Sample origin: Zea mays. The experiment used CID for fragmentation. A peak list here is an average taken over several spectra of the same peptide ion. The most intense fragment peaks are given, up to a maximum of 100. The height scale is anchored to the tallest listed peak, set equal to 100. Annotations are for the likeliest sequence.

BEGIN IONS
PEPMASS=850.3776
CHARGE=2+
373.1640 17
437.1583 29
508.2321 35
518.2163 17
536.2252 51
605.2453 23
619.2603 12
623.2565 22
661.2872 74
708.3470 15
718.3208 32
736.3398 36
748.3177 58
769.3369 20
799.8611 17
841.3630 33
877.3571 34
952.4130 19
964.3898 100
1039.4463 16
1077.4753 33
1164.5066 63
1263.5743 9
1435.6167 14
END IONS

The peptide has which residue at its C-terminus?
That is lysine (K).

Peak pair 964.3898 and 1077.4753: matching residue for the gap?
Gap of 113.0855 observed, consistent with residue mass 113.0841 for leucine or isoleucine (L/I).

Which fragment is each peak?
{"y8+": 964.39, "y5+": 661.29, "y10+": 1164.51, "y6+": 748.32, "b5+": 536.23, "b7+": 736.34, "a5+": 508.23, "y7+": 877.36, "prec-H2O++": 841.36, "y9+": 1077.48, "y13++": 718.32, "b4+": 437.16, "b6-H2O+": 605.25, "b6+": 623.26, "b9+": 952.41, "b5-H2O+": 518.22, "internal-TGDV": 373.16, "b10+": 1039.45, "a7+": 708.35, "y13+": 1435.62, "y11+": 1263.57}

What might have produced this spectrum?
YTGDVSLSESPEC[+57.0215]QK
Assignment confidence: very high, 99%

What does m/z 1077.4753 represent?
Peak m/z 1077.4753 -> y9+: the last 9 residues (LSESPECQK), charge 1+.

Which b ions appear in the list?
b4, b5, b6, b7, b9 and b10.

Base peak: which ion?
The annotation at m/z 964.3898 is y8+, which stands for the last 8 residues (SESPECQK), charge 1+.